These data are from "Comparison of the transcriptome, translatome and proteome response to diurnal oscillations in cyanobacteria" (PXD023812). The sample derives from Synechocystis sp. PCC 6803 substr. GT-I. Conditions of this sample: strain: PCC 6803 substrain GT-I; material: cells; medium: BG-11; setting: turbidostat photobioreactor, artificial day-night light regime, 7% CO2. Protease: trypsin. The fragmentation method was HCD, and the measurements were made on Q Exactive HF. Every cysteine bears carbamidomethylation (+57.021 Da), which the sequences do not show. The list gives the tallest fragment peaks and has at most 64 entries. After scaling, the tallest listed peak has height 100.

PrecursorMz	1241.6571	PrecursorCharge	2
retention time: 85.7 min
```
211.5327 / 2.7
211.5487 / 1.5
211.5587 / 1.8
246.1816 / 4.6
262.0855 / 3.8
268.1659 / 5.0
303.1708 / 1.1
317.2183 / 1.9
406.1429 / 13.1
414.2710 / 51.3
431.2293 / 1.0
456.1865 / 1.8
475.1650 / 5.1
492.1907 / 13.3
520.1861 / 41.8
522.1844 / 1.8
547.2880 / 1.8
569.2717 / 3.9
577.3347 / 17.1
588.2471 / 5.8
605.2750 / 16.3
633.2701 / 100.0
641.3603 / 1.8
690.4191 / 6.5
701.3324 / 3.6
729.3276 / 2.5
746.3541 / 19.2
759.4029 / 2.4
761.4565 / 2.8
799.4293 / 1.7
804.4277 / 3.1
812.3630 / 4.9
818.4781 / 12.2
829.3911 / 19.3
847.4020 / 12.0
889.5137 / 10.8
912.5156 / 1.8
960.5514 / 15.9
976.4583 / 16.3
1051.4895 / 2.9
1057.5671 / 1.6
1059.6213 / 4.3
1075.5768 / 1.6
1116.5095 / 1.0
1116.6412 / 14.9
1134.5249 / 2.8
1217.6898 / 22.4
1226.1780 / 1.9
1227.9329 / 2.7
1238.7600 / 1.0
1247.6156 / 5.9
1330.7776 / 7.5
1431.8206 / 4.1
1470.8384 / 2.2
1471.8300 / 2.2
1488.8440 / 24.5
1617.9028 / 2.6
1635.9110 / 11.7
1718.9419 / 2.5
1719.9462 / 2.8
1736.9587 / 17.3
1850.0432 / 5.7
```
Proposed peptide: (-17.03)-QFM(+15.99)NLLTFGTITGVAAGALYPAVK
P(correct): 99%
Alternative assignments: nothing close
Modified residues: cyclisation to pyroglutamate on the N-terminus and oxidation on M3 | Theoretical neutral mass: 2481.2978 Da | Precursor mass error: +0.8 ppm | Intensity explained: 91% | Backbone bonds with an ion: 20 of 23 | Species: Synechocystis sp. | Measured neutral mass: 2481.300 Da
Peaks accounted for:
246.1816	y(2)
262.0855	internal M(+15.99)N
268.1659	internal PAV
317.2183	y(3)
406.1429	b(3)
414.2710	y(4)
431.2293	internal YPAV
456.1865	b(4)-64
492.1907	a(4)
520.1861	b(4)
569.2717	b(5)-64
577.3347	y(5)
605.2750	a(5)
633.2701	b(5)
690.4191	y(6)
729.3276	b(6)-17
746.3541	b(6)
761.4565	y(7)
818.4781	y(8)
829.3911	b(7)-18
847.4020	b(7)
889.5137	y(9)
960.5514	y(10)
976.4583	b(8)-18
1051.4895	b(9)
1059.6213	y(11)
1116.6412	y(12)
1134.5249	b(10)-18
1217.6898	y(13)
1247.6156	b(11)-18
1330.7776	y(14)
1431.8206	y(15)
1470.8384	y(16)-18
1471.8300	y(16)-18 13C
1488.8440	y(16)
1617.9028	y(17)-18
1635.9110	y(17)
1718.9419	y(18)-18
1719.9462	y(18)-17
1736.9587	y(18)
1850.0432	y(19)